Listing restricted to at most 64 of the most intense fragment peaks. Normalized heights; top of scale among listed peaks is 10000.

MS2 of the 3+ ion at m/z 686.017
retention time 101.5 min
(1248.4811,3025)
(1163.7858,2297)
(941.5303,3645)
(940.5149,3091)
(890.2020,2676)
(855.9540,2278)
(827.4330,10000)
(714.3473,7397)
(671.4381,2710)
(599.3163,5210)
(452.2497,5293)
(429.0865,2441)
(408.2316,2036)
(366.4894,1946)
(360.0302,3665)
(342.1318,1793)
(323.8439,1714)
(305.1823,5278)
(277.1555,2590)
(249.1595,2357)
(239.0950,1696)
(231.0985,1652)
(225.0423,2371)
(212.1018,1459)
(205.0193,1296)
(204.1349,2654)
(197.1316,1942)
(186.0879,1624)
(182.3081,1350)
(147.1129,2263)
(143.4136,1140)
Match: GTQGATQLTEEILDFFTGK
Assignment confidence: very likely
PTMs: none
Calculated monoisotopic mass: 2055.0161 Da
Matched intensity: 49%
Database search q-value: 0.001
Order not shown by the fragments: G1-E11
Ions assigned:
(1248.4811,3025) unknown
(1163.7858,2297) unknown
(941.5303,3645) unknown
(940.5149,3091) y8+
(890.2020,2676) unknown
(855.9540,2278) unknown
(827.4330,10000) y7+
(714.3473,7397) y6+
(671.4381,2710) unknown
(599.3163,5210) y5+
(452.2497,5293) y4+
(429.0865,2441) unknown
(408.2316,2036) unknown
(366.4894,1946) unknown
(360.0302,3665) unknown
(342.1318,1793) unknown
(323.8439,1714) unknown
(305.1823,5278) y3+
(277.1555,2590) unknown
(249.1595,2357) unknown
(239.0950,1696) unknown
(231.0985,1652) internal TE
(225.0423,2371) unknown
(212.1018,1459) unknown
(205.0193,1296) unknown
(204.1349,2654) y2+
(197.1316,1942) unknown
(186.0879,1624) internal QG
(182.3081,1350) unknown
(147.1129,2263) y1+
(143.4136,1140) unknown

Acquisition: Proteolysis: trypsin. The technique used to fragment the peptides was HCD.